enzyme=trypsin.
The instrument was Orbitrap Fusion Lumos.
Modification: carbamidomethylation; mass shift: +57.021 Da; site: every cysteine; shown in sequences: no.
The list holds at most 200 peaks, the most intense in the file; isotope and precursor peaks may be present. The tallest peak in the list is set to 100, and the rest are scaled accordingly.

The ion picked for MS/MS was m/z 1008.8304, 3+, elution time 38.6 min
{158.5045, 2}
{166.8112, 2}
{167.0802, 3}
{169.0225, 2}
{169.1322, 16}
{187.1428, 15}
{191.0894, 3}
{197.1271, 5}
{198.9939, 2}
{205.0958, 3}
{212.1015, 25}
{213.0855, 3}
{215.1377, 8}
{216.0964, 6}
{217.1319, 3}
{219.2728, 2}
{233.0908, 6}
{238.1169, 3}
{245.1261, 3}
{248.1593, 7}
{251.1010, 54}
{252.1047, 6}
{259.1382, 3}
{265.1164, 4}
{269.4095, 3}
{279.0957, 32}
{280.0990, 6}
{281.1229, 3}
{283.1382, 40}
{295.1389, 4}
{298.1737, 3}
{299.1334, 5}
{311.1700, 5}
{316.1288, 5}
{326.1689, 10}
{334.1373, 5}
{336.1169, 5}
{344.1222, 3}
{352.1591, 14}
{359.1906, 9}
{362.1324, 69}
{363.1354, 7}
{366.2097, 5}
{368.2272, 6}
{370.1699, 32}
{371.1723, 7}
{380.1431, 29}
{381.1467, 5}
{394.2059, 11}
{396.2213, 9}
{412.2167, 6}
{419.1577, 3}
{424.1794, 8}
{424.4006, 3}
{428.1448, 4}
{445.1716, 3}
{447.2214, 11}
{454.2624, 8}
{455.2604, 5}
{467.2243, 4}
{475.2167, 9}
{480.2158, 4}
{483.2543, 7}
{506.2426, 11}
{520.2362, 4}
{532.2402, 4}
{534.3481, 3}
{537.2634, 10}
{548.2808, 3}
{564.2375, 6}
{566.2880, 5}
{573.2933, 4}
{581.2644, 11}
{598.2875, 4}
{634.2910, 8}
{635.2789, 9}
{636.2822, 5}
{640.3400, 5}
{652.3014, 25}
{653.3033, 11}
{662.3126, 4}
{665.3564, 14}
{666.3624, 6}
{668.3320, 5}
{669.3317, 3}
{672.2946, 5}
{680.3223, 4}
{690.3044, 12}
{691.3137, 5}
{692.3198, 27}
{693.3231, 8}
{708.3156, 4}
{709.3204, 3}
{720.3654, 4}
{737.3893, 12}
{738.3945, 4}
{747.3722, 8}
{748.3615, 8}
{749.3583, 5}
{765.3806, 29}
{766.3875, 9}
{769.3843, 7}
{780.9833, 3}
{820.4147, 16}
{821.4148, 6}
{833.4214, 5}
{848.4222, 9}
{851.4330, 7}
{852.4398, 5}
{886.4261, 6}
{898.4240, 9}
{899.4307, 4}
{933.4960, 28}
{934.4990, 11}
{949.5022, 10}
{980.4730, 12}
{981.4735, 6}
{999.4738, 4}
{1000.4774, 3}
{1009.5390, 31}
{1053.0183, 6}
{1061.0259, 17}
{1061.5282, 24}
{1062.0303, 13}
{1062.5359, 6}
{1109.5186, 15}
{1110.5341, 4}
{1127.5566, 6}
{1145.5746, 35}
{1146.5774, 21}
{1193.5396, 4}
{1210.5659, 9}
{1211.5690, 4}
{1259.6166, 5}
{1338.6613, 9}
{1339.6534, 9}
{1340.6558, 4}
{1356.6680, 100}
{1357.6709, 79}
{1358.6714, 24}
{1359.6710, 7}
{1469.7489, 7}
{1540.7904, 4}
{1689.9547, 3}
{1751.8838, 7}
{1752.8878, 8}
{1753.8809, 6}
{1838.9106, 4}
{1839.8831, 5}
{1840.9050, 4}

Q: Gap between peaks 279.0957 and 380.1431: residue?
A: A gap of 101.0474 fits threonine (T), residue mass 101.0477.

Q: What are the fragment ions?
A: 169.1322 -> PV-28 internal, 187.1428 -> TI-28 internal, 197.1271 -> PV internal, 212.1015 -> PN internal, 213.0855 -> PD internal, 215.1377 -> TI internal, 216.0964 -> QS internal, 248.1593 -> y2, 251.1010 -> a2, 252.1047 -> a2 isotope, 265.1164 -> YT internal, 279.0957 -> b2, 280.0990 -> b2 isotope, 281.1229 -> SPN-18 internal, 283.1382 -> PGQ internal, 298.1737 -> TPV internal, 299.1334 -> SPN internal, 316.1288 -> WE internal, 326.1689 -> PDL internal, 359.1906 -> y3-18, 362.1324 -> b3-18, 363.1354 -> b3-18 isotope, 370.1699 -> PGQS internal, 371.1723 -> PGQS internal isotope, 380.1431 -> b3, 381.1467 -> b3 isotope, 396.2213 -> PNAI internal, 424.1794 -> PNPD internal, 445.1716 -> WEE internal, 454.2624 -> PDLK internal, 467.2243 -> PGQSP internal, 475.2167 -> b4-18, 506.2426 -> y4, 532.2402 -> b5-18, 537.2634 -> PNPDL internal, 566.2880 -> PVPGQS internal, 573.2933 -> y9^2, 581.2644 -> PGQSPN internal, 640.3400 -> PDLKW internal, 665.3564 -> PNPDLK internal, 666.3624 -> PNPDLK internal isotope, 680.3223 -> a7, 690.3044 -> b7-18, 691.3137 -> b7-18 isotope, 692.3198 -> y5, 693.3231 -> y5 isotope, 708.3156 -> b7, 709.3204 -> b7 isotope, 769.3843 -> PDLKWE internal, 820.4147 -> y6, 821.4148 -> y6 isotope, 886.4261 -> b9-18, 933.4960 -> y7, 934.4990 -> y7 isotope, 1061.0259 -> y19^2, 1061.5282 -> y19^2 isotope, 1062.0303 -> y19^2 2nd isotope, 1062.5359 -> y19^2 3rd isotope, 1127.5566 -> y9-18, 1145.5746 -> y9, 1146.5774 -> y9 isotope, 1259.6166 -> y10, 1338.6613 -> y11-18, 1339.6534 -> y11-18 isotope, 1340.6558 -> y11-18 2nd isotope, 1356.6680 -> y11, 1357.6709 -> y11 isotope, 1358.6714 -> y11 2nd isotope, 1359.6710 -> y11 3rd isotope, 1469.7489 -> y12, 1540.7904 -> y13, 1751.8838 -> y15, 1752.8878 -> y15 isotope, 1753.8809 -> y15 2nd isotope, 1838.9106 -> y16

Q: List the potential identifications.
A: N[+0.9840]YTIGGTPVPGQSPNAIPNPDLKWEETK, confident

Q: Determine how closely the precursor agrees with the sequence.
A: The m/z should be 1008.8365 in theory, so the error is -6.0 ppm.

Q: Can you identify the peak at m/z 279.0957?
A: m/z 279.0957, ion b2, the first 2 residues (NY), charge 1+.

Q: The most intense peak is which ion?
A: Identity of m/z 1356.6680: y11 - the last 11 residues (PNPDLKWEETK), charge 1+.